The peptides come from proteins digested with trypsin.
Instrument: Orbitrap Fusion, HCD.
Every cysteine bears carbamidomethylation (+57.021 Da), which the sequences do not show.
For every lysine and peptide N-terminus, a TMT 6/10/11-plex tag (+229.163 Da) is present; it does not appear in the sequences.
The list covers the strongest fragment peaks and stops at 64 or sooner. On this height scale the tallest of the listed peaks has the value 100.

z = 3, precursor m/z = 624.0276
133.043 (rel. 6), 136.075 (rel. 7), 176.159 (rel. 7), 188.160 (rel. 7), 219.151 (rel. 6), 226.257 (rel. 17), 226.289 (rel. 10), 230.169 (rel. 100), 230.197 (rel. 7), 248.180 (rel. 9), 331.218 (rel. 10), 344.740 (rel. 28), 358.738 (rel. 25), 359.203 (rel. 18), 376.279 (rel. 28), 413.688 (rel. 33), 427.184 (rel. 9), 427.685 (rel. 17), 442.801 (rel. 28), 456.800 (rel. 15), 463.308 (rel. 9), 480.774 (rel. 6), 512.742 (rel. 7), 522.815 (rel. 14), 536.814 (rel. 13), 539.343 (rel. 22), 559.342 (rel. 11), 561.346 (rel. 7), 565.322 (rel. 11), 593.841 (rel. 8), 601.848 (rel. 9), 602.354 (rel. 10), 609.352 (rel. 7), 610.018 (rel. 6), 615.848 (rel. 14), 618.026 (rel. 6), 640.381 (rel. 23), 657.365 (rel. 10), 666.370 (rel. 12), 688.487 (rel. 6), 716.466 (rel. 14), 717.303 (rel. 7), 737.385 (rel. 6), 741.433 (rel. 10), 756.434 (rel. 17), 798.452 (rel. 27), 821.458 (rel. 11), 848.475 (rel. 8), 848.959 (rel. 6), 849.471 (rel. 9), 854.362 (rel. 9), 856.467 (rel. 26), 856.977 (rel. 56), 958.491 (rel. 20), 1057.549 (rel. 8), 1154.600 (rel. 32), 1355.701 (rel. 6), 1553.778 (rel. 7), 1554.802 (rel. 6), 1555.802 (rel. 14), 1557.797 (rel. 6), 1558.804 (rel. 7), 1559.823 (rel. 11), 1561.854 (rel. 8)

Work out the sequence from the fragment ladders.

Neutral precursor mass: 1869.061 Da, from m/z 624.0276 at charge 3+.

In the y series, reading runs from the C-terminus and begins at water plus a proton (19.018):
y1 376.279: +357.261 = K(+229.16)
y2 539.343: +163.064 = Y
y3 640.381: +101.038 = T
y4 741.433: +101.052 = T
y5 798.452: +57.019 = G
y6 958.491: +160.039 = C(+57.02)
y7 1057.549: +99.058 = V
y8 1154.600: +97.051 = P
Going from the last y ion to the whole peptide (MH+): 715.47 = a gap that could be E + K(+229.16), after taking off the terminal +229.16

These singly charged ions give only part of the sequence: [gap 715.47]PVCGTTYK.

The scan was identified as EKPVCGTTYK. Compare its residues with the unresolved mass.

Gap 715.47 -> (+229.16)-EK(+229.16) (715.463)
Whole peptide: calculated 1869.064 Da, measured 1869.061.

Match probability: 99%
Interpreted peaks:
* 376.279 = y1 +K
* 539.343 = y2 +Y
* 640.381 = y3 +T
* 741.433 = y4 +T
* 798.452 = y5 +G
* 958.491 = y6 +C
* 1057.549 = y7 +V
* 1154.600 = y8 +P
* 756.434 = y9 2+ +K
* 716.466 = b2 +EK
* 358.738 = b2 2+
* 456.800 = b4 2+ +PV
* 536.814 = b5 2+ +C
* 565.322 = b6 2+ +G
* 615.848 = b7 2+ +T
* 666.370 = b8 2+ +T
* 657.365 = b8-H2O 2+
* 331.218 = a1
* 688.487 = a2
* 618.026 = precursor-H2O 3+
* 133.043 = imm C(cam)
* 136.075 = imm Y
* 230.169 = whole tag